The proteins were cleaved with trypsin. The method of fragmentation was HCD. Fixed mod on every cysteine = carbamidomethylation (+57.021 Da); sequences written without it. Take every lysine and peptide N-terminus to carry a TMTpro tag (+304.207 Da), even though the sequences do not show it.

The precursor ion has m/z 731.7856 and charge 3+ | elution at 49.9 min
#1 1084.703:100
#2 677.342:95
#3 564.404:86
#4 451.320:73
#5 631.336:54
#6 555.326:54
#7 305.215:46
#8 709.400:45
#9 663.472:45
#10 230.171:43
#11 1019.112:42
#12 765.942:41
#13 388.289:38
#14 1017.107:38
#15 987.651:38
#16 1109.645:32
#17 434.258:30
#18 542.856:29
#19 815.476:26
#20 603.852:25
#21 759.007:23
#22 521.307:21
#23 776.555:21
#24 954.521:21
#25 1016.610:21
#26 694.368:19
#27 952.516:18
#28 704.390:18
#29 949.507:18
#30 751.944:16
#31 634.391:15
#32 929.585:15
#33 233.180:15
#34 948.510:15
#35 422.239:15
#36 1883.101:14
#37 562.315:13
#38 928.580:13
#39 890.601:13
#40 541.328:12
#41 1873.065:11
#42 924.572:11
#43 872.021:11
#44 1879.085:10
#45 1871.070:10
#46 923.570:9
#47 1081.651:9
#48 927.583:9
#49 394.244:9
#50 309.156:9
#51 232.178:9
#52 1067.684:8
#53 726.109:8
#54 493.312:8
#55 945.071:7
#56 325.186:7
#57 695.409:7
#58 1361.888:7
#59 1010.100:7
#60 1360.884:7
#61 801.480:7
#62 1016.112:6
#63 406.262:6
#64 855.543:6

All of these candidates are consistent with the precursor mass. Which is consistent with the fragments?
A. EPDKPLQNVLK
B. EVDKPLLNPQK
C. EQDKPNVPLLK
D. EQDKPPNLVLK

EQDKPPNLVLK, candidate D.

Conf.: 99%
Assigned peaks: {"whole tag": 305.215, "internal PPN": 309.156, "internal PNL": 325.186, "a1": 406.262, "internal PPNL": 422.239, "b1": 434.258, "y1": 451.320, "internal PPNLV": 521.307, "y7^2": 542.856, "b4^2": 555.326, "b2": 562.315, "y2": 564.404, "b5^2": 603.852, "internal PPNLVL": 634.391, "y3": 663.472, "b3": 677.342, "b7^2": 709.400, "parent-NH3^3": 726.109, "y8^2": 759.007, "b8^2": 765.942, "y4": 776.555, "b9^2": 815.476, "b10^2": 872.021, "y5": 890.601, "y6": 987.651, "y7-NH3": 1067.684, "a4": 1081.651, "y7": 1084.703, "b4": 1109.645}